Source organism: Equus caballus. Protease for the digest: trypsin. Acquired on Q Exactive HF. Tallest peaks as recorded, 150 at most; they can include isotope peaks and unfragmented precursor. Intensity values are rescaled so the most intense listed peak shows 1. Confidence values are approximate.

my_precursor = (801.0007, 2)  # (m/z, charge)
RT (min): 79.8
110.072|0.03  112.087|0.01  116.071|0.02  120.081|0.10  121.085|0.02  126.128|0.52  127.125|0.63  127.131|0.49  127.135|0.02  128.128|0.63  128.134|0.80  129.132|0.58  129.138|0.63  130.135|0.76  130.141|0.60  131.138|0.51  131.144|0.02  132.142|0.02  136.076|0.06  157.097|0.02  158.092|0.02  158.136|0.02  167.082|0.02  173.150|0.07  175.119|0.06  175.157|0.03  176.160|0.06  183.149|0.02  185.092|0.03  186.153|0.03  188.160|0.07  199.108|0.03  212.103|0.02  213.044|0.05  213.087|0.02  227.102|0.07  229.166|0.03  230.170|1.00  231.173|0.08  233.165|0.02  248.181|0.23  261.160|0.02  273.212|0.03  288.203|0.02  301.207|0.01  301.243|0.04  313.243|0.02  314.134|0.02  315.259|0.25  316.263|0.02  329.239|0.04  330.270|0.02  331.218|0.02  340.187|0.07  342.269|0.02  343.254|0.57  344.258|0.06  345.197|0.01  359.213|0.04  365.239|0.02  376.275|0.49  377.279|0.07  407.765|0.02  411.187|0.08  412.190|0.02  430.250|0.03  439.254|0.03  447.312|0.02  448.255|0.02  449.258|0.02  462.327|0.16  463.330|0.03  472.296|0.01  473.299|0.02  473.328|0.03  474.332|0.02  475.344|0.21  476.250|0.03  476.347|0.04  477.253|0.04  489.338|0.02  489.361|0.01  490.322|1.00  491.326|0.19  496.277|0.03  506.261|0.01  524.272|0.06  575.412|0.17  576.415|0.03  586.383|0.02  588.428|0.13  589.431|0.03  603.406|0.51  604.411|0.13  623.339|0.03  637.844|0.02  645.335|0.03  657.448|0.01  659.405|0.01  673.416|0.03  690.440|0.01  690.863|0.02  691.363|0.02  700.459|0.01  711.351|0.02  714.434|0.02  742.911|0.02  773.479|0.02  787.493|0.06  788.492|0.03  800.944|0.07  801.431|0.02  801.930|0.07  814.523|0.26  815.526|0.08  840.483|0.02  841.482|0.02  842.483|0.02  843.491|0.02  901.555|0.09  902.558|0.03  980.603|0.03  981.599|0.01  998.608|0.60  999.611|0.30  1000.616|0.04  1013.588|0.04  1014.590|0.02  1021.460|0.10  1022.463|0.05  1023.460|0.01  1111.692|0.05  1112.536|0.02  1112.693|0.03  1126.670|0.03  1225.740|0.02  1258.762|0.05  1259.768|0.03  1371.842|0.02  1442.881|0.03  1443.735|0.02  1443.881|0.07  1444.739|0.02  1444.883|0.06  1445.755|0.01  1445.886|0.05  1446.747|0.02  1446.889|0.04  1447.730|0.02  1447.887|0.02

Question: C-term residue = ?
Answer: That is lysine (K).

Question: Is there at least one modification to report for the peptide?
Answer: Yes. Reportable: a TMT 6/10/11-plex tag on the N-terminus and a TMT 6/10/11-plex tag on K10.

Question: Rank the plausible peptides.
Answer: [TMT6plex]-LFIPSPEIVK[TMT6plex] [99%]

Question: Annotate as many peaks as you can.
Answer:
immonium F: 120.081
immonium F isotope: 121.085
tag reporter: 126.128
tag reporter: 127.125
tag reporter: 127.131
tag reporter: 127.135
tag reporter: 128.128
tag reporter: 128.134
tag reporter: 129.132
tag reporter: 129.138
tag reporter: 130.135
tag reporter: 130.141
tag reporter: 131.138
tag reporter: 131.144
tag reporter isotope: 132.142
internal PS-CO: 157.097
internal PS-H2O: 167.082
internal PS: 185.092
internal PE-CO: 199.108
internal PE: 227.102
tag ion: 230.170
tag ion isotope: 231.173
internal FI-CO: 233.165
internal FI: 261.160
internal SPE: 314.134
a_1: 315.259
a_1 isotope: 316.263
internal PEI: 340.187
b_1: 343.254
b_1 isotope: 344.258
y_1: 376.275
y_1 isotope: 377.279
y_5++: 407.765
internal PSPE: 411.187
internal PSPE isotope: 412.190
internal PEIV: 439.254
a_2: 462.327
a_2 isotope: 463.330
y_2: 475.344
y_2 isotope: 476.347
b_2: 490.322
b_2 isotope: 491.326
internal PSPEI: 524.272
a_3: 575.412
a_3 isotope: 576.415
y_3: 588.428
y_3 isotope: 589.431
b_3: 603.406
b_3 isotope: 604.411
internal PSPEIV: 623.339
b_4: 700.459
b_5: 787.493
b_5 isotope: 788.492
y_5: 814.523
y_5 isotope: 815.526
y_6: 901.555
y_6 isotope: 902.558
y_7-H2O: 980.603
y_7-H2O isotope: 981.599
y_7: 998.608
y_7 isotope: 999.611
y_7 2nd isotope: 1000.616
b_7: 1013.588
b_7 isotope: 1014.590
y_8: 1111.692
y_8 isotope: 1112.693
b_8: 1126.670
b_9: 1225.740
y_9: 1258.762
y_9 isotope: 1259.768

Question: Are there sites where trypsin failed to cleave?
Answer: The peptide contains none.

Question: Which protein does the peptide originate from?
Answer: Polyribonucleotide nucleotidyltransferase 1, mitochondrial (PNPT1, F6TCK1), residues 276 to 285.

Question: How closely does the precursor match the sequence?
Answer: By calculation the m/z is 801.0076, which means an error of -8.6 ppm.